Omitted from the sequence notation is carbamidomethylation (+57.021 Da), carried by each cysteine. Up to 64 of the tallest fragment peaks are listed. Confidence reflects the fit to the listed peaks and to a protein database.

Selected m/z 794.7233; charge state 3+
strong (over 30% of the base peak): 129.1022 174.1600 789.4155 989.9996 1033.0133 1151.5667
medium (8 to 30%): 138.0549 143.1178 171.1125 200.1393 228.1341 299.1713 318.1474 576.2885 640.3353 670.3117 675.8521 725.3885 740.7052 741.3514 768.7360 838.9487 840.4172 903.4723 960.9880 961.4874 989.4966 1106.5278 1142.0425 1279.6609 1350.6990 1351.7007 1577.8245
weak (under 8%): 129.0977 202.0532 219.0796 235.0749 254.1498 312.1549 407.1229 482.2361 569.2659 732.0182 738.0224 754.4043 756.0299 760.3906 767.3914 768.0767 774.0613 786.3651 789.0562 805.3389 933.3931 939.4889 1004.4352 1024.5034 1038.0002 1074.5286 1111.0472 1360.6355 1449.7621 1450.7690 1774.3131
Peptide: VAM[Oxidation]SGDEVGAVAKPDVVATSGSYR
P(correct): 99%
Precursor error: -2.2 ppm | Bonds covered: 18 of 23 | Termini: one end was not made by the enzyme | Order not shown by the fragments: G9-A10, P14-D15, G21-R24
Ions assigned: {"1151.57": "y11", "1033.01": "y21++", "789.42": "y16++", "990.00": "y20++ isotope", "741.35": "y7", "989.50": "y20++", "171.11": "b2", "299.17": "internal GAVA", "838.95": "y17++", "228.13": "internal VGA", "840.42": "y8", "318.15": "b3", "903.47": "y18++", "1106.53": "y22++", "670.31": "y6", "961.49": "y19++ isotope", "640.34": "y12++", "200.14": "internal AK", "1351.70": "y13 isotope", "1279.66": "y12", "143.12": "a2", "1350.70": "y13", "1142.04": "y23++", "675.85": "y13++", "960.99": "y19++", "1577.82": "y16", "576.29": "y11++", "725.39": "y14++", "407.12": "internal M[Oxidation]SGD", "1024.50": "y21-NH3++", "235.07": "internal M[Oxidation]S", "738.02": "y22+++", "933.39": "b10", "569.27": "y5", "219.08": "internal AM[Oxidation]", "939.49": "y9", "482.24": "y4", "1450.77": "y14 isotope", "1449.76": "y14", "805.34": "b8", "312.15": "internal PDV", "1074.53": "y22-CH4SO++", "254.15": "b3-CH4SO"}

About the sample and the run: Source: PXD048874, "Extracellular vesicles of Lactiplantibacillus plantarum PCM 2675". Proteins carried in extracellular vesicles of the probiotic Lactiplantibacillus plantarum PCM 2675 were identified by shotgun proteomics. Vesicles were isolated from cells grown on MRS agar, and two biological replicates were analysed; there is no comparison group in this dataset. EVs from cells on MRS agar by differential centrifugation; 20 µg protein in SDS Tris buffer, sonicated, TCA precipitated, Trypsin/Lys-C digested; nanoLC (UltiMate 3000) with Q Exactive HF, data-dependent MS/MS. Recorded for this sample: organism: Lactiplantibacillus plantarum; strain: PCM 2675; material: extracellular vesicles; medium: MRS agar. Proteins were digested with trypsin. The experiment used Q Exactive HF as its mass spectrometer.